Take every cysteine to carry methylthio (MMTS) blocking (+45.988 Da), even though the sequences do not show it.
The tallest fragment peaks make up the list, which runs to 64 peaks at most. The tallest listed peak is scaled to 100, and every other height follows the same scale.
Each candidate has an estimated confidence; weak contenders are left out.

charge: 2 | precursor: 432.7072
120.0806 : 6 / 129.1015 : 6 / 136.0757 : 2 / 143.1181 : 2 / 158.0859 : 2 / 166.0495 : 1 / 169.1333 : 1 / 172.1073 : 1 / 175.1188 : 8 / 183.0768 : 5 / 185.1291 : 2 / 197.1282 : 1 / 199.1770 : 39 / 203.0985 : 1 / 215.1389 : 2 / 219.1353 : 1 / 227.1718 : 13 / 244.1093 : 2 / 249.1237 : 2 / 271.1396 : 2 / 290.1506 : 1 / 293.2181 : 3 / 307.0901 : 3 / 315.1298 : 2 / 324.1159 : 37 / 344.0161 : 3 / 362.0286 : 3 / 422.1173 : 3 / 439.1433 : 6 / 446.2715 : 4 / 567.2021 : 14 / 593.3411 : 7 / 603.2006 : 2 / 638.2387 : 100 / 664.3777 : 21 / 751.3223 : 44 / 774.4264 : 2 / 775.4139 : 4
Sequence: ILAQDCR
Probability: 99%
PTMs: only the fixed ones
Calculated mass: 863.3993 Da
Explained intensity: 61%
Bonds covered: 6 of 6
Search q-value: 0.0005
Neutral mass: 863.400 Da
Order not fixed by the main ion series: none
Fragment annotation:
120.0806 : 6 [?] / 129.1015 : 6 [?] / 136.0757 : 2 [?] / 143.1181 : 2 [?] / 158.0859 : 2 [?] / 166.0495 : 1 [?] / 169.1333 : 1 [?] / 172.1073 : 1 [?] / 175.1188 : 8 [y1] / 183.0768 : 5 [?] / 185.1291 : 2 [internal-LA] / 197.1282 : 1 [?] / 199.1770 : 39 [?] / 203.0985 : 1 [?] / 215.1389 : 2 [?] / 219.1353 : 1 [?] / 227.1718 : 13 [?] / 244.1093 : 2 [?] / 249.1237 : 2 [?] / 271.1396 : 2 [?] / 290.1506 : 1 [?] / 293.2181 : 3 [?] / 307.0901 : 3 [y2-NH3] / 315.1298 : 2 [internal-AQD] / 324.1159 : 37 [y2] / 344.0161 : 3 [?] / 362.0286 : 3 [?] / 422.1173 : 3 [y3-NH3] / 439.1433 : 6 [y3] / 446.2715 : 4 [?] / 567.2021 : 14 [y4] / 593.3411 : 7 [?] / 603.2006 : 2 [?] / 638.2387 : 100 [y5] / 664.3777 : 21 [?] / 751.3223 : 44 [y6] / 774.4264 : 2 [?] / 775.4139 : 4 [?]

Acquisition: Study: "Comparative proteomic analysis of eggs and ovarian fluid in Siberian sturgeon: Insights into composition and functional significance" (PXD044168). The origin of the sample is Acipenser baerii. Digestion protease: trypsin. Mass spectrometer: Orbitrap Exploris 480.